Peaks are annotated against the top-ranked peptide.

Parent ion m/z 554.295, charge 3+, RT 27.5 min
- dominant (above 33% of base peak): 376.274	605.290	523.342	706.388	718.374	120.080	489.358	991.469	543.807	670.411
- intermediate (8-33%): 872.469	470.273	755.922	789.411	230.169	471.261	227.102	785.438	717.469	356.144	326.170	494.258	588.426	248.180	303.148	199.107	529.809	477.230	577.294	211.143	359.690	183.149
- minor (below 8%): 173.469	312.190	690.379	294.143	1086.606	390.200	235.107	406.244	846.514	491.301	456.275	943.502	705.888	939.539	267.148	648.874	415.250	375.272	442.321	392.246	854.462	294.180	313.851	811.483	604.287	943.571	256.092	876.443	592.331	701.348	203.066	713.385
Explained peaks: 376.27 is y1, 523.34 is y2, 670.41 is y3, 785.44 is y4, 872.47 is y5, 943.50 is y6, 390.20 is b1, 477.23 is b2, 605.29 is b3, 718.37 is b4, 789.41 is b5, 876.44 is b6, 991.47 is b7, 854.46 is y5-H2O, 701.35 is b4-NH3, 577.29 is a3, 690.38 is a4, 203.07 is internal SD, 120.08 is F immonium, 230.17 is whole tag
Best match: (tmt)-C(cam)SQLASDFFK(tmt)
ID confidence: secure
Elemental formula: C69[13C]8H119N15[15N]2O21S
Theoretical neutral mass: 1659.8696 Da
Bond coverage: 9 of 9
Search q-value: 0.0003
Protein match: non-specific serine/threonine protein kinase (CTHT_0034970, G0S6N1)
Position in protein: 185-194
Taxon: Chaetomium thermophilum
Measured neutral mass: 1659.863 Da
Stretches of unproven order: none

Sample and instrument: Biological source: Thermochaetoides thermophila. Experimental condition: strain: CGMCC 3.17990; material: mycelium; medium: CCM medium; time: 3 days growth; temperature: 30, 50 and 55 °C mixed in one TMT set; fraction: 11. Proteolysis: trypsin. Peptides were fragmented with HCD and the spectra were recorded on Q Exactive Plus.